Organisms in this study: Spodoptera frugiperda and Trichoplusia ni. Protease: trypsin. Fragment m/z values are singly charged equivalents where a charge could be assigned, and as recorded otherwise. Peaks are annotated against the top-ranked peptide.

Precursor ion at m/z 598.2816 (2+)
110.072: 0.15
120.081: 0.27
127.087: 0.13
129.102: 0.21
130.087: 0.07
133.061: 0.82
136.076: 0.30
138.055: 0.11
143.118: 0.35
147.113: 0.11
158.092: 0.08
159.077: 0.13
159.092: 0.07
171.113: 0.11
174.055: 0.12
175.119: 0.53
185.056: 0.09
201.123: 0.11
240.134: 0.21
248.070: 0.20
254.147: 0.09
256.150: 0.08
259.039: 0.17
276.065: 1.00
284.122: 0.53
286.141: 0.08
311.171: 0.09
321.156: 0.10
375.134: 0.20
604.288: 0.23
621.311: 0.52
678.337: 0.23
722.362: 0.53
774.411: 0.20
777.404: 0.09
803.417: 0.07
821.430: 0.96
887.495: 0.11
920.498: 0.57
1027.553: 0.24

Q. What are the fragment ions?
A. y1 at 175.119, y4 at 621.311, y5 at 722.362, y6 at 821.430, y7 at 920.498, b2 at 276.065, b3 at 375.134, y1-17 at 158.092, y2-17 at 321.156, y4-17 at 604.288, y6-18 at 803.417, a2 at 248.070, internal VT at 201.123, immonium Y at 136.076, immonium W at 159.092

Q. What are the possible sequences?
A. {"DC[Carbamidomethyl]VVTPWYR": "99%"}